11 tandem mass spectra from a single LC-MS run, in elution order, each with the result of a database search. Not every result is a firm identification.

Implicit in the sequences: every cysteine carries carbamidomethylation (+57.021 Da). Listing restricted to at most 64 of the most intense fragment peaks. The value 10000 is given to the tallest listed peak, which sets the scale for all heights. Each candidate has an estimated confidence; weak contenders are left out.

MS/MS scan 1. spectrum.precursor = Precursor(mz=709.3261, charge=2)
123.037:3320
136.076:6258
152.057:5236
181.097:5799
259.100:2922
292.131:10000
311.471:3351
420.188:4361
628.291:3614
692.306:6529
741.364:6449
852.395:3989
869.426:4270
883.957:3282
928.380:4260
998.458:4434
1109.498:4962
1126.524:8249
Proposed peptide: YQQEQGGHQSQK, 0.90
Molecular formula: C58H88N20O22; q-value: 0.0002
Ions assigned:
mz,ion
136.076,immonium Y
292.131,b2
420.188,b3
741.364,y7
852.395,y8-17
869.426,y8
928.380,b8
998.458,y9
1109.498,y10-17
1126.524,y10

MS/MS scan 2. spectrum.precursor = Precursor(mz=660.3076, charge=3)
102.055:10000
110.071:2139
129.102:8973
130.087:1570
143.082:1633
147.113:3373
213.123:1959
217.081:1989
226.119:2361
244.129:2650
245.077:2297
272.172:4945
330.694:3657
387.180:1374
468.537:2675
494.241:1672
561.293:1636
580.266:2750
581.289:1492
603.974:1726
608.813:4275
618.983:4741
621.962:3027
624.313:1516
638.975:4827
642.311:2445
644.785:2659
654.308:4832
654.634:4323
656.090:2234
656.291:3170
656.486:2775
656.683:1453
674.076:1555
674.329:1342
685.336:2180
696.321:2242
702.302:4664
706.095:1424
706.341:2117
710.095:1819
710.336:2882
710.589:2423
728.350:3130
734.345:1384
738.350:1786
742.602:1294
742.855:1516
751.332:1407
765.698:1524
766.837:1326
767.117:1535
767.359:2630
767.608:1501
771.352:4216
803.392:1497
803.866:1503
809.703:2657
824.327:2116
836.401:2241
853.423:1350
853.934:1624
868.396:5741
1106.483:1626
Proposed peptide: DKTM[+15.9949]EKGGEYKDYAAEK, 0.90
Molecular formula: C84H131N21O32S; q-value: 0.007
Ions assigned:
mz,ion
102.055,immonium E
129.102,y1-18
130.087,y1-17
147.113,y1
226.119,b2-18
244.129,b2
494.241,y8^2
581.289,y5
621.962,y16^3
638.975,precursor-64^3
642.311,b11^2
654.308,precursor-18^3
654.634,precursor-17^3
696.321,y6
836.401,y15-64^2
868.396,y15^2

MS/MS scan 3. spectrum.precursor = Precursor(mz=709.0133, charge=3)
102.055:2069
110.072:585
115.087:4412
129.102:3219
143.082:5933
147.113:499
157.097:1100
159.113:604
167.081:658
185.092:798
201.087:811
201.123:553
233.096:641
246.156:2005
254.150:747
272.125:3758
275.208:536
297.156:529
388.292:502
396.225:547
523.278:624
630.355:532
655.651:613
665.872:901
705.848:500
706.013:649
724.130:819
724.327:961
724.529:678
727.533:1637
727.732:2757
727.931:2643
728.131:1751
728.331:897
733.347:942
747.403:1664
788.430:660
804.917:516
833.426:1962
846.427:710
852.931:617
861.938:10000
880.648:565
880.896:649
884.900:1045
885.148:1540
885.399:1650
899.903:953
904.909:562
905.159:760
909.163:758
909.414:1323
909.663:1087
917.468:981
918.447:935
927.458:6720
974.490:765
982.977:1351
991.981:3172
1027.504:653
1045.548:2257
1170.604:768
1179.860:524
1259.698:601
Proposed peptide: AAEMGGDYATIKEGNNDLKK, 0.99
Molecular formula: C89H145N25O33S; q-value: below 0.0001
Ions assigned:
mz,ion
102.055,immonium E
115.087,a2
129.102,y1-18
143.082,b2
147.113,y1
201.087,internal-AE
272.125,b3
275.208,y2
388.292,y3
630.355,y11^2
665.872,y12^2
747.403,y13^2
788.430,y7
804.917,y14^2
833.426,y15^2
852.931,y16-18^2
861.938,y16^2
917.468,y8
918.447,y17-18^2
927.458,y17^2
982.977,y18-18^2
991.981,y18^2
1027.504,y19^2
1259.698,y11

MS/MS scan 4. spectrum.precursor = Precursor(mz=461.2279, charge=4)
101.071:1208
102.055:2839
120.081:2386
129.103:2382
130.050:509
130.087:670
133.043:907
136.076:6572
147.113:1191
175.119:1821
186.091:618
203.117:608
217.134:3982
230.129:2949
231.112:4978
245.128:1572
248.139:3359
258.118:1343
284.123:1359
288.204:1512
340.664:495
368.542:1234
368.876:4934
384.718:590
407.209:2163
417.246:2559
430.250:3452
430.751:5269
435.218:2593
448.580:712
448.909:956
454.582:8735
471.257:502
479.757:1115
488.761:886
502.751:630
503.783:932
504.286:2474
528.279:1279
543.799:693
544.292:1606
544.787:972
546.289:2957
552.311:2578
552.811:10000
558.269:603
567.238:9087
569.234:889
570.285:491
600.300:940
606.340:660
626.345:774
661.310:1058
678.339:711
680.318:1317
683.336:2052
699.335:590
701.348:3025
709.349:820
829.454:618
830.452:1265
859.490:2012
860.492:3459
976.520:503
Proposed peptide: RFMPEKGSAEYEELR, 0.99
Molecular formula: C80H124N22O26S; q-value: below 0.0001
Ions assigned:
mz,ion
102.055,immonium E
120.081,immonium F
136.076,immonium Y
175.119,y1
288.204,y2
417.246,y3
435.218,b3
502.751,b9^2
528.279,y4-18
546.289,y4
558.269,b10-18^2
661.310,b5
709.349,y5

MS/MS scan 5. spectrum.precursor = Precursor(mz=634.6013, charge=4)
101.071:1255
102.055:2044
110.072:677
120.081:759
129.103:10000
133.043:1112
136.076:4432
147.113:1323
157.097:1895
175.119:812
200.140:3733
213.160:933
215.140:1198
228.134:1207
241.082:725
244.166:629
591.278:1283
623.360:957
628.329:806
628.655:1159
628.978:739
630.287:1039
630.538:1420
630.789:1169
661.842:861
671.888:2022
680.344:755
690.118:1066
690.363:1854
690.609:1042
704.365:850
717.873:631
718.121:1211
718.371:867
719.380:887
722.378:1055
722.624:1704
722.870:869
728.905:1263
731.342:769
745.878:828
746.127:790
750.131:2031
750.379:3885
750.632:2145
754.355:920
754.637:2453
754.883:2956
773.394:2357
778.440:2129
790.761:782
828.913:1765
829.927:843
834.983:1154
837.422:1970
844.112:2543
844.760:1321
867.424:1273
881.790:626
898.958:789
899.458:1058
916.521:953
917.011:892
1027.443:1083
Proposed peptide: IPAGTTYYLVNPHDHQNLKIIK, 0.90
Molecular formula: C117H183N31O32; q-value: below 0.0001
Ions assigned:
mz,ion
101.071,immonium Q
110.072,immonium H
129.103,y1-18
136.076,immonium Y
147.113,y1
623.360,y10^2
671.888,y11^2
704.365,b7
728.905,y12^2
778.440,y13^2
834.983,y14^2
867.424,b8
916.521,y15^2

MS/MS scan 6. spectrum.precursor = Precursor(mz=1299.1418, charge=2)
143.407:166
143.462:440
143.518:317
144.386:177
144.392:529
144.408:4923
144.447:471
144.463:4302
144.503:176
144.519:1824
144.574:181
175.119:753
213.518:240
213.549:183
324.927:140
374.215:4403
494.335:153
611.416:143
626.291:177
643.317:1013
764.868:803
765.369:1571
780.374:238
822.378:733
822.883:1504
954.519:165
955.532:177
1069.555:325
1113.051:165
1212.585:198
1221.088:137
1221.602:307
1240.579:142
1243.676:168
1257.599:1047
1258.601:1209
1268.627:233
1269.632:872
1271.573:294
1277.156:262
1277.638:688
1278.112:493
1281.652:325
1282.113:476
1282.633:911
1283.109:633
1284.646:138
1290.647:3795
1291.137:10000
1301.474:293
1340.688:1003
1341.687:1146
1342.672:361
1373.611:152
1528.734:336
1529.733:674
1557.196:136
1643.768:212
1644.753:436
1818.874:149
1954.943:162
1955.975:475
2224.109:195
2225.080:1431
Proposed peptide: AILTLVNNDDRDSYNLHPGDAQR, 0.90
Molecular formula: C109H173N35O39; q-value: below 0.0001
Ions assigned:
mz,ion
175.119,y1
374.215,y3
494.335,b5-18
611.416,b6
626.291,y6-17
643.317,y6
764.868,y13^2
780.374,y7
822.378,y14^2
954.519,b9
1069.555,b10
1240.579,y11-17
1257.599,y11
1258.601,y11 isotope
1290.647,precursor-17^2
1291.137,precursor-17^2 isotope
1340.688,b12
1341.687,b12 isotope
1528.734,y13
1643.768,y14
1954.943,b17

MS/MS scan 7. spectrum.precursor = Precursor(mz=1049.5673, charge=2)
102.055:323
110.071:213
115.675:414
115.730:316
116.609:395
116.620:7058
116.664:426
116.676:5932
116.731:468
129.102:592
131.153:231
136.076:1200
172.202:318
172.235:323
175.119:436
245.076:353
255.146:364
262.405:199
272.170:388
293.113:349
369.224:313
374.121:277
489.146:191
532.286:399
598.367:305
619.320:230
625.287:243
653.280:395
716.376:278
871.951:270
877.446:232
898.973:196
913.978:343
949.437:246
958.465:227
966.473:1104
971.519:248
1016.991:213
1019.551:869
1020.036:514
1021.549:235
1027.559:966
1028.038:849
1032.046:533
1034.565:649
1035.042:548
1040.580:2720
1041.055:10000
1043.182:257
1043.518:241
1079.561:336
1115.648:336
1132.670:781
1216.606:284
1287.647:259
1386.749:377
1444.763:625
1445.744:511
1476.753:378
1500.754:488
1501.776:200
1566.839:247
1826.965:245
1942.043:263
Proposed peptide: LTLNRNGLHLPSYSPYPR, 0.90
Molecular formula: C95H148N28O26; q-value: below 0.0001
Ions assigned:
mz,ion
110.071,immonium H
136.076,immonium Y
175.119,y1
255.146,y2-17
272.170,y2
532.286,y4
598.367,b5
619.320,y5
877.446,y15-17^2
913.978,b16^2
949.437,y8-17
966.473,y8
1041.055,precursor-17^2
1079.561,y9
1115.648,b10-17
1132.670,b10
1216.606,y10
1500.754,y13
1566.839,b14
1826.965,b16

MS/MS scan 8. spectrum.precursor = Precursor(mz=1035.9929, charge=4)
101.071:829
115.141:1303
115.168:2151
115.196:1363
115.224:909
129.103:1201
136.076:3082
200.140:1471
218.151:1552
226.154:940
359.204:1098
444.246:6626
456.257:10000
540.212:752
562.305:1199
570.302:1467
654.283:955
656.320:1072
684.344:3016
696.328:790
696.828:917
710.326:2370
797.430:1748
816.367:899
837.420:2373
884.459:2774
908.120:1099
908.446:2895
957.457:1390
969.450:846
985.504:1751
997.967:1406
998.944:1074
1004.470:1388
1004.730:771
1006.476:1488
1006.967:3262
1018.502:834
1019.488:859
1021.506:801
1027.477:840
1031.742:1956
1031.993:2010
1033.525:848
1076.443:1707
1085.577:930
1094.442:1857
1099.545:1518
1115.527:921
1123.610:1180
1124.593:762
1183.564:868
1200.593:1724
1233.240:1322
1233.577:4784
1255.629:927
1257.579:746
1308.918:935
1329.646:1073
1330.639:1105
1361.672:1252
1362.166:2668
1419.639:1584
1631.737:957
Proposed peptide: KPEDWDDKEYIPDPEDKKPEGYDDIPKELPDPEAK, 0.60
Ions assigned:
mz,ion
129.103,y1-18
136.076,immonium Y
200.140,y2-18
218.151,y2
226.154,b2
444.246,y4
562.305,y10^2
656.320,y6
710.326,b11^2
816.367,b13^2
837.420,y22^3
908.120,y24^3
908.446,y16^2
1031.742,precursor-17^4
1031.993,precursor-17^4 isotope
1123.610,y10
1233.240,b31^3
1233.577,b31^3 isotope
1255.629,y22^2
1361.672,y24^2
1362.166,y24^2 isotope
1419.639,b11
1631.737,b13

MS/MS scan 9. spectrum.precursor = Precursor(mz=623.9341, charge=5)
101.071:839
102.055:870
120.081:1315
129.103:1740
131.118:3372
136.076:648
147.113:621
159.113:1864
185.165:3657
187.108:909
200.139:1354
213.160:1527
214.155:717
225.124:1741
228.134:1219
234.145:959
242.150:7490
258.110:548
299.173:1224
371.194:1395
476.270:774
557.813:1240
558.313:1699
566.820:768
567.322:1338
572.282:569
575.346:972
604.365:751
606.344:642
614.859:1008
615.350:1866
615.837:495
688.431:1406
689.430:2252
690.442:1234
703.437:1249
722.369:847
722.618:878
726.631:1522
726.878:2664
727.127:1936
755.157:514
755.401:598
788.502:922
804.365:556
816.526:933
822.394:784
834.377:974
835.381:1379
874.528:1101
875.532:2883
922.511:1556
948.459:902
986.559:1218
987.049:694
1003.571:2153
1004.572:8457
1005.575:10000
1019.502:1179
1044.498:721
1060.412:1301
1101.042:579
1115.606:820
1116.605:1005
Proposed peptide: VLFGREEGQQQGEERLQESVIVEISKK, 0.90
Molecular formula: C134H223N39O46; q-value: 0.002
Ions assigned:
mz,ion
101.071,immonium Q
102.055,immonium E
120.081,immonium F
129.103,y1-18
147.113,y1
159.113,y4^3
185.165,a2
213.160,b2
604.365,y5
615.350,y16^3
703.437,y6
816.526,y7
922.511,y16^2
1101.042,b19^2

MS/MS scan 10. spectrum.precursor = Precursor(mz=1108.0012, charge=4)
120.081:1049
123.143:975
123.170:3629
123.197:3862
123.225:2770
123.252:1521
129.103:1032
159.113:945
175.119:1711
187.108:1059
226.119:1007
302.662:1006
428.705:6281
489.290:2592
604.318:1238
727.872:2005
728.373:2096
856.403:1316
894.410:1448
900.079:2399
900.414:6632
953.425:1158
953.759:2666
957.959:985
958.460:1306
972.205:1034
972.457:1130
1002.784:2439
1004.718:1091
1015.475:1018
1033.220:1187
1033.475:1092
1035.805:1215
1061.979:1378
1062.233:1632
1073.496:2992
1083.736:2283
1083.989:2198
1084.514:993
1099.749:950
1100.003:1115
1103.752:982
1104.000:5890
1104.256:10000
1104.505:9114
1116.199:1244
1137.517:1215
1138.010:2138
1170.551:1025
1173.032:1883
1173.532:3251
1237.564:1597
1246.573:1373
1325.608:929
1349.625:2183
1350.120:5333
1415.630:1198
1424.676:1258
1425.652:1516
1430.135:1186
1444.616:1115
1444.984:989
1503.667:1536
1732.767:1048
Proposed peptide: VSDDEFNNYKLVFCPQQAEDDKCGDIGISIDHDDGTRR, 0.90
Molecular formula: C185H282N54O69S2; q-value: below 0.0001
Ions assigned:
mz,ion
120.081,immonium F
159.113,a2
175.119,y1
187.108,b2
302.662,y5^2
428.705,y7^2
489.290,y4
604.318,y5
727.872,y13^2
728.373,y13^2 isotope
856.403,y7
900.079,y24^3
900.414,y24^3 isotope
953.425,y25^3
953.759,y25^3 isotope
957.959,y17^2
958.460,y17^2 isotope
1015.475,y18^2
1084.514,y9
1103.752,precursor-17^4
1137.517,y20^2
1138.010,y20^2 isotope
1173.032,y21^2
1173.532,y21^2 isotope
1237.564,b32^3
1325.608,b11
1349.625,y24^2
1350.120,y24^2 isotope
1424.676,b12

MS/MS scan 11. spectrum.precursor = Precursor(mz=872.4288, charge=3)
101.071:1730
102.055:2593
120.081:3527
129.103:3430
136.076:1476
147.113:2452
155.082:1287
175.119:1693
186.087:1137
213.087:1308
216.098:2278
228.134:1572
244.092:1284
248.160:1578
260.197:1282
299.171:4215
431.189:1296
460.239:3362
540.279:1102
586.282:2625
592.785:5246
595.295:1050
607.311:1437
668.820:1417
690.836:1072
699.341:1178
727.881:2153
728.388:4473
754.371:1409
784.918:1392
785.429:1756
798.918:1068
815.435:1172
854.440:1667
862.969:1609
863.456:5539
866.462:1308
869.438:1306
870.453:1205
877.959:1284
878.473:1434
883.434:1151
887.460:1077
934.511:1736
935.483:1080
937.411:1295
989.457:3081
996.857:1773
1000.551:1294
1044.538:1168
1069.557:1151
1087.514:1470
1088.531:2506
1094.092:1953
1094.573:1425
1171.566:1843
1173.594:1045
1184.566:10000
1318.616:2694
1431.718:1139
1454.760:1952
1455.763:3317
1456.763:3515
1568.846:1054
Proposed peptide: YPIGVASEGDVTELPGFEFFPDTK, 0.90
Molecular formula: C122H175N25O39; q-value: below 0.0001
Ions assigned:
mz,ion
102.055,immonium E
120.081,immonium F
129.103,y1-18
136.076,immonium Y
147.113,y1
228.134,internal-GVA
248.160,y2
460.239,y4
592.785,y10^2
607.311,y5
754.371,y6
883.434,y7
989.457,b10
1087.514,y9
1088.531,b11
1171.566,b12-18
1184.566,y10
1318.616,b13
1431.718,b14

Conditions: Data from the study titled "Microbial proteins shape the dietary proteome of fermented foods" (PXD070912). Recorded for this sample: material: tempeh; extract: SDS lysate, S-Trap tryptic peptides. The peptides result from digestion with trypsin. Run on Orbitrap Exploris 480, fragmented with HCD.